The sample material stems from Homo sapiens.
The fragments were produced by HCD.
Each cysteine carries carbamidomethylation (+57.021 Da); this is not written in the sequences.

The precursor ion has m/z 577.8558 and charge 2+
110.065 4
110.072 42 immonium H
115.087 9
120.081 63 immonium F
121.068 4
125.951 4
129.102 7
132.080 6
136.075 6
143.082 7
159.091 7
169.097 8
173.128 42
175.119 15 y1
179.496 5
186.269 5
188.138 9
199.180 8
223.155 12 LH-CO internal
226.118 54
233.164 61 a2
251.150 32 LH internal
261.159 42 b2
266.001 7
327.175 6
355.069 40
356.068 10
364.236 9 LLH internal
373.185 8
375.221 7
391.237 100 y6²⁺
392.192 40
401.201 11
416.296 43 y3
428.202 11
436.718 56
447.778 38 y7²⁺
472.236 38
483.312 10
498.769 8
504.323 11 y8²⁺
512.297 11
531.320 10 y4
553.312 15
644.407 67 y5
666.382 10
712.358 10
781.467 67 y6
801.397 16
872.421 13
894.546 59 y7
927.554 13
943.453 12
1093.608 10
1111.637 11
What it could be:
1) FLLHLDKIR [99%]
PTMs: none
Calculated monoisotopic mass: 1153.6972 Da
Explained intensity: 55%
Cleavages seen: 7 of 8
Protein match: Carnosine N-methyltransferase (CARNMT1, Q8N4J0)
Organism: Homo sapiens
Order taken from the database: K7-I8